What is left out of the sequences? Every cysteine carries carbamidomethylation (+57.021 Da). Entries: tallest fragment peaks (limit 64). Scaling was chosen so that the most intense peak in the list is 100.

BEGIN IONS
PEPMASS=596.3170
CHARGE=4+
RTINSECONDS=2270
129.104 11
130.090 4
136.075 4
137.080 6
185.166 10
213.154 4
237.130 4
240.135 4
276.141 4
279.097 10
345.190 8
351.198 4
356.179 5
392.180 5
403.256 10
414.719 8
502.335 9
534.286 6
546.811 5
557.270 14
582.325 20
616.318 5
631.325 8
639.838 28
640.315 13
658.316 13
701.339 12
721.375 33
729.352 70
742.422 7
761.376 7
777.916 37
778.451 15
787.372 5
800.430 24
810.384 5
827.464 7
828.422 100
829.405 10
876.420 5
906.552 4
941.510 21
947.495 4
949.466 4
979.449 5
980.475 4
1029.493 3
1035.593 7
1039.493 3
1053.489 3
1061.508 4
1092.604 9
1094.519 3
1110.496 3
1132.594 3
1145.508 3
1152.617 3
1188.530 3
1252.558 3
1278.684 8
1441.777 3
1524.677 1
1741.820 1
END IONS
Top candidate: TSRPDTAVIYDAGEKFEVGKAK
Confidence: probable, 90%
PTMs: none
Matched intensity: 74%
Bonds covered: 14 of 21
Observed mass: 2381.239 Da
Residues whose order the peaks leave open: T1-R3, P4-D5, V18-K22
What each peak is:
- 828.422: b8
- 729.352: b7
- 777.916: y14++
- 721.375: y13++
- 639.838: y12++
- 800.430: a8
- 941.510: b9
- 582.325: y11++
- 778.451: y7
- 557.270: b5
- 658.316: b6
- 640.315: b6-H2O
- 129.104: y1-H2O
- 279.097: int YD
- 502.335: y5
- 1092.604: y10
- 631.325: y12-NH3++
- 345.190: b3
- 414.719: b8++
- 1278.684: y12
- 1035.593: y9
- 356.179: b7-H2O++
- 546.811: y10++
- 876.420: b16++
- 906.552: y8
- 136.075: Imm-Y
- 1132.594: y21-NH3++

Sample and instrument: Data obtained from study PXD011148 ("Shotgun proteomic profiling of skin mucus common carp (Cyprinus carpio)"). Derived from Cyprinus carpio. Recorded for this sample: material: skin mucus; treatment: Ichthyophthirius multifiliis exposure by cohabitation; time: 1 day post-exposure; group: exposed 1 day. Peptides were produced with trypsin as the protease. MS used: TripleTOF 5600.